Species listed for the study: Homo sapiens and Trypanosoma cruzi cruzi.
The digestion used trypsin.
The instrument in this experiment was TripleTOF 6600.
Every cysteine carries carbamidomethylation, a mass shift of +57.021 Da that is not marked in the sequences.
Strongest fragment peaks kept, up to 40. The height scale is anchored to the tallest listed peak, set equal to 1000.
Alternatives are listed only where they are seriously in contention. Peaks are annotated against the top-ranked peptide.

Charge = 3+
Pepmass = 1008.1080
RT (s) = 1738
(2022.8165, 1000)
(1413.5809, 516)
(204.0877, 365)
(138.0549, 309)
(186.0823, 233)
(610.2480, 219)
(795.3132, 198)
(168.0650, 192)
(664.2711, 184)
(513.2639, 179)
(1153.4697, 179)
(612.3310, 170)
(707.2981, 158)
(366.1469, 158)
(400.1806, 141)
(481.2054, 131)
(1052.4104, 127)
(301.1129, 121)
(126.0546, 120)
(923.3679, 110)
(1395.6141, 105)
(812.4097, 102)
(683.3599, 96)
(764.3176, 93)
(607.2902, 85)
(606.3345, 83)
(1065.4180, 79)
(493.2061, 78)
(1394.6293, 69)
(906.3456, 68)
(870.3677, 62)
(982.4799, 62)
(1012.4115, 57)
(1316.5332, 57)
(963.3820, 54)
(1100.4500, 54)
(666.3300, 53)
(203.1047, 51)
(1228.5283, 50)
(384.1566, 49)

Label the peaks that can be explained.
301.1129 b3, 400.1806 b4, 481.2054 internal PPGND, 493.2061 y4, 513.2639 b5, 610.2480 internal PPGNDE, 612.3310 b6, 664.2711 y6, 683.3599 b7, 707.2981 y12(2+), 795.3132 y7, 812.4097 b8, 906.3456 y8-NH3, 923.3679 y8, 963.3820 y17(2+), 982.4799 b10-H2O, 1052.4104 y9, 1153.4697 y10, 1316.5332 y11, 1413.5809 y12, 2022.8165 y18

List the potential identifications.
  NADVLVAESTPPGNDEPYTEQMGNCGEK (99%)

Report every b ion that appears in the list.
b3, b4, b5, b6, b7 and b8.